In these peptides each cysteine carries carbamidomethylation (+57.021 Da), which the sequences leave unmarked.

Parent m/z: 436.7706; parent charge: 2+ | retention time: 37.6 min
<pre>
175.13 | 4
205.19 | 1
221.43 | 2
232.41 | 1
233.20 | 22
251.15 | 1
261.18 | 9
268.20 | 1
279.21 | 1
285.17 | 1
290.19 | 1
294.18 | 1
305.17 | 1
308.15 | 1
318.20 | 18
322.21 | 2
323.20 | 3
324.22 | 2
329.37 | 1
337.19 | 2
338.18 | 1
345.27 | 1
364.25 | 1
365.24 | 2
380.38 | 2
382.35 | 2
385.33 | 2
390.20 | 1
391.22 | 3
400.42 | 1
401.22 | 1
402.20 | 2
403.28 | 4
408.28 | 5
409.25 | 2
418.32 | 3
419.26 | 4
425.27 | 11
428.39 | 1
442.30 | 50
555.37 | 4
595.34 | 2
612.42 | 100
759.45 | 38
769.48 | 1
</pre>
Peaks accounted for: y1 175.13, a2 233.20, b2 261.18, b3 318.20, a4 403.28, y4-17 425.27, y4 442.30, y5 555.37, y6 612.42, y7 759.45
Interpretation: LFGLPGIR
Chance of being right: 0.50
Runners-up: LFGLPGLR, probability 0.50
Measured neutral mass: 871.527 Da

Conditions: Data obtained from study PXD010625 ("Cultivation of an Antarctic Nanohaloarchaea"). Protein cleavage by trypsin. Tandem mass spectra were obtained on Orbitrap Fusion Lumos. Low-resolution MS/MS; allow 0.5 m/z on fragment masses.